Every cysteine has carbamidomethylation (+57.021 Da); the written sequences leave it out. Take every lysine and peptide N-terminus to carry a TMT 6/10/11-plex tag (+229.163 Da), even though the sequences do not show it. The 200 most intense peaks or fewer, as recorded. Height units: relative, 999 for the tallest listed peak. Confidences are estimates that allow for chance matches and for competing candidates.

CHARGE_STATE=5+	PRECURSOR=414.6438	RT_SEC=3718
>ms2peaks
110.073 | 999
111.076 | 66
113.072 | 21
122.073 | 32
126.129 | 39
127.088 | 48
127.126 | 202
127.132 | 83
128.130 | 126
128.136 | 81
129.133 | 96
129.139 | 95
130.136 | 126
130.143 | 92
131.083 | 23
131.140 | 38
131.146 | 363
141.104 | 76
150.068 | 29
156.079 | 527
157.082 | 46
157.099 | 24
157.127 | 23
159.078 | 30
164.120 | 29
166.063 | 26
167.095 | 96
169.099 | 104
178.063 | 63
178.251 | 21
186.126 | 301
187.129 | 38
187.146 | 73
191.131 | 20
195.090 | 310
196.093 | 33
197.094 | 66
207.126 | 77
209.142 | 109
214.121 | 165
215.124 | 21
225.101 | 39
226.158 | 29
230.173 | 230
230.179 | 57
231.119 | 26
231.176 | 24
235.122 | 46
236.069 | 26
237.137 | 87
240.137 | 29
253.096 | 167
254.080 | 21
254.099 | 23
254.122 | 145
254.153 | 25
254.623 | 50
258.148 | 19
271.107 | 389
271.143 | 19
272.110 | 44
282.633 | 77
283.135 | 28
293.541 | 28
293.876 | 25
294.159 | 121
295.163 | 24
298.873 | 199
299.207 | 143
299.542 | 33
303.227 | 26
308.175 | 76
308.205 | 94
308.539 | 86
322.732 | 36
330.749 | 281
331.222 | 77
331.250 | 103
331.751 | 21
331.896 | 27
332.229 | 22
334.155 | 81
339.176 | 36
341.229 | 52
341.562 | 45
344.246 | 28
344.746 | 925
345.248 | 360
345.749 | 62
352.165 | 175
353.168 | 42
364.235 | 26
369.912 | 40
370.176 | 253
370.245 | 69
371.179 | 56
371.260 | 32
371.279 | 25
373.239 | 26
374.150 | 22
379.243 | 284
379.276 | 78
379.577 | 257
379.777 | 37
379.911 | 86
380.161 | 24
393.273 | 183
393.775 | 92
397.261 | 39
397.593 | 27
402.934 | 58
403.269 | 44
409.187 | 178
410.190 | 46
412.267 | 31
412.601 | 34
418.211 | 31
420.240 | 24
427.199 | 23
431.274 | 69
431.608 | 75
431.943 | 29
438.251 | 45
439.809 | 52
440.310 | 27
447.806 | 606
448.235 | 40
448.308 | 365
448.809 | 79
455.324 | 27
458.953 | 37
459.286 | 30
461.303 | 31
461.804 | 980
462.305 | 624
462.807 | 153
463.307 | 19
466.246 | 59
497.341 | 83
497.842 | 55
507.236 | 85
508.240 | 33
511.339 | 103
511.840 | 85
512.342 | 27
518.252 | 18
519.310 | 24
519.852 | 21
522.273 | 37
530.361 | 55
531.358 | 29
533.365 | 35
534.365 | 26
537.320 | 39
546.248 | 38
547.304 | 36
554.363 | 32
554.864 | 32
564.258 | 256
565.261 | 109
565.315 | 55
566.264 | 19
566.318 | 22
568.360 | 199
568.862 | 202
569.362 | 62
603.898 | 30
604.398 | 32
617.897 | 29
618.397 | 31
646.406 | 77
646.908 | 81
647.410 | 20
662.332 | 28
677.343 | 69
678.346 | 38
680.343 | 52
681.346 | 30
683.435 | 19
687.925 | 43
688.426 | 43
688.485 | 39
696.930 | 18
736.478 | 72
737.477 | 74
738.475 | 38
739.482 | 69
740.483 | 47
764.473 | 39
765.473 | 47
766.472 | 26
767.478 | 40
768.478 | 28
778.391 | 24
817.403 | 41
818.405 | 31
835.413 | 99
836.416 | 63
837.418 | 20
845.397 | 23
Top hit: TKPHVNVGTIGHVDH
Confidence in the match: near certain, 99%
PTMs: only the fixed ones
Mass error: +11.7 ppm
Share of listed intensity explained: 73%
Bonds covered: 14 of 14
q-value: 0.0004
Protein: Elongation factor Tu (tuf, B8G1W4)
Location: 9-23
Protein's organism: Desulfitobacterium hafniense
Measured neutral mass: 2068.183 Da
Peptide ends: one end was not made by the enzyme
Peak labels: [(110.073, "Imm-H"), (111.076, "Imm-H isotope"), (126.129, "reporter"), (127.126, "reporter"), (127.132, "reporter"), (128.130, "reporter"), (128.136, "reporter"), (129.133, "reporter"), (129.139, "reporter"), (130.136, "reporter"), (130.143, "reporter"), (131.083, "GT-CO internal"), (131.140, "reporter"), (131.146, "reporter"), (156.079, "y_1+"), (157.082, "y_1+ isotope"), (157.099, "VG internal"), (159.078, "GT internal"), (167.095, "GH-CO internal"), (186.126, "VN-CO internal"), (187.129, "VN-CO internal isotope"), (195.090, "GH internal"), (196.093, "GH internal isotope"), (207.126, "PH-CO internal"), (209.142, "HV-CO internal"), (214.121, "VN internal"), (215.124, "VN internal isotope"), (230.173, "tag ion"), (231.176, "tag ion isotope"), (235.122, "PH internal"), (237.137, "HV internal"), (240.137, "VGT-H2O internal"), (253.096, "y_2-H2O+"), (254.099, "y_2-H2O+ isotope"), (254.122, "y_4++"), (254.623, "y_4++ isotope"), (258.148, "VGT internal"), (271.107, "y_2+"), (271.143, "NVG internal"), (272.110, "y_2+ isotope"), (282.633, "y_5++"), (283.135, "y_5++ isotope"), (294.159, "GHV internal"), (295.163, "GHV internal isotope"), (303.227, "a_1+"), (308.175, "IGH internal"), (308.205, "b_4+++"), (308.539, "b_4+++ isotope"), (331.222, "b_1+"), (339.176, "y_6++"), (341.229, "b_5+++"), (341.562, "b_5+++ isotope"), (344.746, "b_2++"), (345.248, "b_2++ isotope"), (345.749, "b_2++ 2nd isotope"), (352.165, "y_3-H2O+"), (353.168, "y_3-H2O+ isotope"), (370.176, "y_3+"), (371.179, "y_3+ isotope"), (379.243, "b_6+++"), (379.577, "b_6+++ isotope"), (379.911, "b_6+++ 2nd isotope"), (393.273, "b_3++"), (393.775, "b_3++ isotope"), (409.187, "GHVD internal"), (410.190, "GHVD internal isotope"), (412.267, "b_7+++"), (412.601, "b_7+++ isotope"), (418.211, "y_8++"), (431.274, "b_8+++"), (431.608, "b_8+++ isotope"), (431.943, "b_8+++ 2nd isotope"), (448.235, "PHVN internal"), (455.324, "KP internal"), (461.804, "b_4++"), (462.305, "b_4++ isotope"), (462.807, "b_4++ 2nd isotope"), (463.307, "b_4++ 3rd isotope"), (507.236, "y_4+"), (508.240, "y_4+ isotope"), (511.339, "b_5++"), (511.840, "b_5++ isotope"), (512.342, "b_5++ 2nd isotope"), (546.248, "y_5-H2O+"), (547.304, "PHVNV internal"), (564.258, "y_5+"), (565.261, "y_5+ isotope"), (566.264, "y_5+ 2nd isotope"), (568.360, "b_6++"), (568.862, "b_6++ isotope"), (569.362, "b_6++ 2nd isotope"), (617.897, "b_7++"), (618.397, "b_7++ isotope"), (646.406, "b_8++"), (646.908, "b_8++ isotope"), (647.410, "b_8++ 2nd isotope"), (677.343, "y_6+"), (678.346, "y_6+ isotope"), (687.925, "b_9-H2O++"), (688.426, "b_9-H2O++ isotope"), (688.485, "b_2+"), (696.930, "b_9++"), (778.391, "y_7+"), (817.403, "y_8-H2O+"), (818.405, "y_8-H2O+ isotope"), (835.413, "y_8+"), (836.416, "y_8+ isotope"), (837.418, "y_8+ 2nd isotope")]

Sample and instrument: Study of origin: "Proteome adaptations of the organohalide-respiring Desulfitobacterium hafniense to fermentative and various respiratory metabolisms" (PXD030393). Material from Desulfitobacterium hafniense DCB-2 was analysed. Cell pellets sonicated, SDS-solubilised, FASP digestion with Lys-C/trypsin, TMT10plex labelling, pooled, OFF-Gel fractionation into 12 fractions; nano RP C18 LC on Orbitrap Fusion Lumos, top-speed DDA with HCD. Recorded for this sample: strain: DCB-2; material: cells; extract: OFF-Gel peptide fraction; fraction: 10. Cleaved with trypsin. Measured on Orbitrap Fusion Lumos (HCD).